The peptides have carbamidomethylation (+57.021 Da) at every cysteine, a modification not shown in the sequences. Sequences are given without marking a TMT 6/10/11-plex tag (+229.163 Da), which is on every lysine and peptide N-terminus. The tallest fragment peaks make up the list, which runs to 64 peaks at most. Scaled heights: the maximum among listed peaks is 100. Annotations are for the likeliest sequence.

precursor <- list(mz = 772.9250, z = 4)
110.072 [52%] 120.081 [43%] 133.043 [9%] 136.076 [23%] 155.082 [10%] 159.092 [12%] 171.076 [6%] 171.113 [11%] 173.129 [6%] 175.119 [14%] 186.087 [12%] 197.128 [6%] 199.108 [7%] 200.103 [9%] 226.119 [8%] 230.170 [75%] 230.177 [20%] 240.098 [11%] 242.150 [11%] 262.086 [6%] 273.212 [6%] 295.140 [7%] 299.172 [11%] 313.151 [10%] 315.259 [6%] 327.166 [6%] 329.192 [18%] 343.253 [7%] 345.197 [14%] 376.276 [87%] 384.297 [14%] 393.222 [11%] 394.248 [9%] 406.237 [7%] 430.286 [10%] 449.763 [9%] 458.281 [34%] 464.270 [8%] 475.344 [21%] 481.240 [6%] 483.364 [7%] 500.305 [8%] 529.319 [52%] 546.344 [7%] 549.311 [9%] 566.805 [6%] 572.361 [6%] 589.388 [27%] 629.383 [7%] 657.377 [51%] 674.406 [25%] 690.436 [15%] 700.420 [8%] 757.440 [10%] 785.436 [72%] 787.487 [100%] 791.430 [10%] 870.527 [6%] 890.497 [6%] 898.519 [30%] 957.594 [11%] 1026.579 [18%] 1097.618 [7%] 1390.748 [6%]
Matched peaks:
y1: 376.276
y2: 475.344
y3: 589.388
y4: 690.436
y5: 787.487
y5^2+: 394.248
y7: 957.594
b1: 345.197
b2: 458.281
b3: 529.319
b4: 657.377
b5: 785.436
b6: 898.519
b7: 1026.579
b8: 1097.618
y3-NH3: 572.361
a2: 430.286
a4: 629.383
a5: 757.440
a6: 870.527
int LG: 171.113
int QG: 186.087
int PT: 199.108
int AQ: 200.103
int QL: 242.150
int TC: 262.086
int PTN-H2O: 295.140
int IQG: 299.172
int PTN: 313.151
imm C(cam): 133.043
tag ion: 230.170
Best match: DIAQQLQATCTSLGSSIQGLPTNVK
ID confidence: 0.99
Also possible: none close
Modifications: only the fixed ones | Formula: C126[13C]8H228N34[15N]2O44S | Theoretical neutral mass: 3087.6640 Da | Explained intensity: 65% | From protein: Perilipin-3 (PLIN3, O60664) | Taxon: Homo sapiens | Measured neutral mass: 3087.671 Da | Order taken from the database: T9-Q18, G19-L20

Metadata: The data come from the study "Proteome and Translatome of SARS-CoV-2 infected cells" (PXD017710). This sample is of Homo sapiens origin. Recorded for this sample: run type: fraction series; material: cells; fraction: 7. The proteins underwent trypsin digestion. Fragmentation: HCD; instrument: Q Exactive HF.